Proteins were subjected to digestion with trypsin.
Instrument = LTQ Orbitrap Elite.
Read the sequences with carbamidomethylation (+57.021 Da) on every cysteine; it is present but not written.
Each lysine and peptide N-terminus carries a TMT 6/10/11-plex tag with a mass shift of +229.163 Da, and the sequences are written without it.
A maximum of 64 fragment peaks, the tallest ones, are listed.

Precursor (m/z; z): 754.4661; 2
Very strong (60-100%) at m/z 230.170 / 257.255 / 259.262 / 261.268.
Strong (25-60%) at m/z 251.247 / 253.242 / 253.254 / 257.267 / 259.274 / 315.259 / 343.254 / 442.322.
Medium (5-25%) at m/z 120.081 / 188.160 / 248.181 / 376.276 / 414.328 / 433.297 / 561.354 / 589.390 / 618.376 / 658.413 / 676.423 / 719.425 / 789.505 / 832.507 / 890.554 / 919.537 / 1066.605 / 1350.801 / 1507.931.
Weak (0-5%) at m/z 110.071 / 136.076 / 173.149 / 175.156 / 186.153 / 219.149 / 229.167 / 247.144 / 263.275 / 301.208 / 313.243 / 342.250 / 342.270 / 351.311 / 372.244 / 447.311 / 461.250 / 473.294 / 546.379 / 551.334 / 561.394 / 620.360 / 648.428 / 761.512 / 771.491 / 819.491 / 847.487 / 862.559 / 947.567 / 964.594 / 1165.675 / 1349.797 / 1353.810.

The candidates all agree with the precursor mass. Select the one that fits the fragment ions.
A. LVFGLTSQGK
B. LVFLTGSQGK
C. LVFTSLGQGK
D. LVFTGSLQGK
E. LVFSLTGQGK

It's E: LVFSLTGQGK. Matched b and y fragment ions: 10 for A, 10 for B, 12 for C, 10 for D and 16 for E.

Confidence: very high
Identified fragments:
| m/z | ion |
|---|---|
| 120.081 | Imm-F |
| 230.170 | tag ion |
| 315.259 | a1 |
| 343.254 | b1 |
| 376.276 | y1 |
| 414.328 | a2 |
| 433.297 | y2 |
| 442.322 | b2 |
| 561.354 | y3 |
| 561.394 | a3 |
| 589.390 | b3 |
| 618.376 | y4 |
| 648.428 | a4 |
| 658.413 | b4-H2O |
| 676.423 | b4 |
| 719.425 | y5 |
| 761.512 | a5 |
| 771.491 | b5-H2O |
| 789.505 | b5 |
| 832.507 | y6 |
| 862.559 | a6 |
| 890.554 | b6 |
| 919.537 | y7 |
| 947.567 | b7 |
| 1066.605 | y8 |
| 1165.675 | y9 |
| 1507.931 | p |